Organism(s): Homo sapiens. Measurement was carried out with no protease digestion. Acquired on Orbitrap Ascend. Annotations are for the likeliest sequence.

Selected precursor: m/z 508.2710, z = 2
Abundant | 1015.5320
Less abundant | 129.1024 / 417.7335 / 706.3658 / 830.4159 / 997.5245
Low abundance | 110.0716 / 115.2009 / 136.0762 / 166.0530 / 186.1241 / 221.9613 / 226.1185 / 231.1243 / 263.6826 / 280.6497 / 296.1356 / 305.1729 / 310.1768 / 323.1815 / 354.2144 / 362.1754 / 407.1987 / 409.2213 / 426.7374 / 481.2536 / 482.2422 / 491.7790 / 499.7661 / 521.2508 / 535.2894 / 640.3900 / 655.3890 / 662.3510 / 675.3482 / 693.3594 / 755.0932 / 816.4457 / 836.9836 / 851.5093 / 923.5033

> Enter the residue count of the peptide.
9 residues long.

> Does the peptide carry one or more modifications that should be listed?
No, there is none to report.

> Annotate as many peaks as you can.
{"1015.5320": "precursor", "830.4159": "y7", "706.3658": "b7", "417.7335": "b8++", "816.4457": "b8-H2O", "693.3594": "y6", "186.1241": "b2", "354.2144": "internal PQK", "310.1768": "y2", "535.2894": "y4", "481.2536": "b5", "110.0716": "imm. H", "305.1729": "b3-H2O", "675.3482": "y6-H2O", "407.1987": "y7-NH3++", "280.6497": "b6-H2O++", "296.1356": "internal HGT", "323.1815": "b3", "136.0762": "imm. Y", "409.2213": "b8-NH3++"}

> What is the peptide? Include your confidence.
{"GKHGTPQKY": 0.99}

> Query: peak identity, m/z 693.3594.
That's y6 at m/z 693.3594, in other words the last 6 residues (GTPQKY), charge 1+.

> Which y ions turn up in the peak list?
y2, y4, y6 and y7.

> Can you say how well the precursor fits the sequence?
Using the theoretical m/z of 508.2696, one obtains an error of +2.7 ppm.